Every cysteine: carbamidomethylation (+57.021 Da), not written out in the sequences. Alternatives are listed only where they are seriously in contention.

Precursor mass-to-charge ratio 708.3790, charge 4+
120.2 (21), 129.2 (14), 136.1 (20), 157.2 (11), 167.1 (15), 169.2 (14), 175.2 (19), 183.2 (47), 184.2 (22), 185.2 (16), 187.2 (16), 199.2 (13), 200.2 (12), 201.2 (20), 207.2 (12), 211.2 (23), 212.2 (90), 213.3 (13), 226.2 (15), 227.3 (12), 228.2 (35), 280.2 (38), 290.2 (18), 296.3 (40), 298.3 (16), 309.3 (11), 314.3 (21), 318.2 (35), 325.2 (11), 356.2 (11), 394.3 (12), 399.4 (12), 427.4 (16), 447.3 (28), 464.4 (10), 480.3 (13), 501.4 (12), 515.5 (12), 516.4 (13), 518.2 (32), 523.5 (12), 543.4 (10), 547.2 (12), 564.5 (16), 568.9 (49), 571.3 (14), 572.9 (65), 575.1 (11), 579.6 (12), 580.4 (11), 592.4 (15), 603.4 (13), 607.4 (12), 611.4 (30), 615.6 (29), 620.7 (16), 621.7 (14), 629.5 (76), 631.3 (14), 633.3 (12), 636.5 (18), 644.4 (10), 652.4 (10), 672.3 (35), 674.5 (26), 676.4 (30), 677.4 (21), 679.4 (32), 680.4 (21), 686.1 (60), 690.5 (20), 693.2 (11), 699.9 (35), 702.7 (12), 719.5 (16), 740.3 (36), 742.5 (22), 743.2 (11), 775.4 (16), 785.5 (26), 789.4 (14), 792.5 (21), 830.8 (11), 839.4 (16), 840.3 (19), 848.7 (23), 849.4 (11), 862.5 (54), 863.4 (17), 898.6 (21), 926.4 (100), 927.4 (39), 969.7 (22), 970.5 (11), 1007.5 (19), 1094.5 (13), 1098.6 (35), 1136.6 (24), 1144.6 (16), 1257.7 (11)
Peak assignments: 175.2 (y1) | 480.3 (y4) | 611.4 (y5) | 740.3 (y6) | 839.4 (y7) | 926.4 (y8) | 1136.6 (y10) | 568.9 (y10^2+) | 674.5 (y12^2+) | 228.2 (b2) | 356.2 (b3) | 719.5 (b6) | 1144.6 (b11) | 572.9 (b11^2+) | 1257.7 (b12) | 629.5 (b12^2+) | 686.1 (b13^2+) | 742.5 (b14^2+) | 927.4 (y8 iso1)
Match: VQQLIHPGAEALLLPNPISVEMSAM[Oxidation]R
Confidence in the match: 0.60
Runners-up: VQQLIHPGAEALLLPNPISVEM[Oxidation]SAMR (prob. 0.40)

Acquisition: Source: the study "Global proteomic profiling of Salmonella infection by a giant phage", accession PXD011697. The sample under study is from Salmonella phage SPN3US. The sample: material: cells; medium: M9CA medium with glucose. The enzyme used for digestion was trypsin. Run on Orbitrap Fusion Lumos. The fragment scans are low resolution (about ±0.5 m/z).